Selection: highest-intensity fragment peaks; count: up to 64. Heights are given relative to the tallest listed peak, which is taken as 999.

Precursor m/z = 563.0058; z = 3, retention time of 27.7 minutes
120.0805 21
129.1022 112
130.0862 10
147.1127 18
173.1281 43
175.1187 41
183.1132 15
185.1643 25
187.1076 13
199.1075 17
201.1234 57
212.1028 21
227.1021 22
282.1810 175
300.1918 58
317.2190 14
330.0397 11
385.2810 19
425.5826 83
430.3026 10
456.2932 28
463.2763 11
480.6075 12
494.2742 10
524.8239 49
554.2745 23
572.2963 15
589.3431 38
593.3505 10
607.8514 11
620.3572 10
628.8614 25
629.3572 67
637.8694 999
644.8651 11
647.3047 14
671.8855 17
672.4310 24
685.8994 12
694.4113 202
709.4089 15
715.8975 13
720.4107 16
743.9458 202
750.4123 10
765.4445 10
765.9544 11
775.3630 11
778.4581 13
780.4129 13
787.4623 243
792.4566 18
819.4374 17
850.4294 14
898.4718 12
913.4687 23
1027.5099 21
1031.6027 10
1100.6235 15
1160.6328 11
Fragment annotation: 175.1187 y1 +R, 456.2932 y4 +PAL, 593.3505 y5 +H, 524.8239 y9^2+, 589.3431 y10^2+ +E, 637.8694 y11^2+ +P, 694.4113 y12^2+ +I, 463.2763 y12^3+, 743.9458 y13^2+ +V, 787.4623 y14^2+ +S, 201.1234 b2 +LS, 300.1918 b3 +V, 1031.6027 y9-NH3, 628.8614 y11-H2O^2+, 629.3572 y11-NH3^2+, 685.8994 y12-NH3^2+, 778.4581 y14-H2O^2+, 183.1132 b2-H2O, 282.1810 b3-H2O, 607.8514 b11-NH3^2+, 173.1281 a2, 187.1076 int SV, 199.1075 int PE-CO, 227.1021 int PE
Rank 1: LSVIPEISRVHPALR [almost certain]
Modified residues: none
Elemental formula: C76H131N23O20
Explained intensity: 77%
Backbone bonds with an ion: 9 of 14
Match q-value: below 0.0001
Species: Akkermansia muciniphila
Measured neutral mass: 1685.996 Da

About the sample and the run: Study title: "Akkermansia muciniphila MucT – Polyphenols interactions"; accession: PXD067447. Sample origin: Akkermansia muciniphila ATCC BAA-835. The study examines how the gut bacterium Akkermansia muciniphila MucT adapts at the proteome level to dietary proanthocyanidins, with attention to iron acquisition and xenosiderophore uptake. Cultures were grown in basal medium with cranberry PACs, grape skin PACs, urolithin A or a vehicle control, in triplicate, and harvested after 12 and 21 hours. Sample details: strain: MucT (ATCC BAA-835); material: cells; medium: basal medium; treatment: vehicle control; time: 21 h. Protease for the digest: trypsin. Note that the data were acquired on Orbitrap Exploris 480 with HCD fragmentation.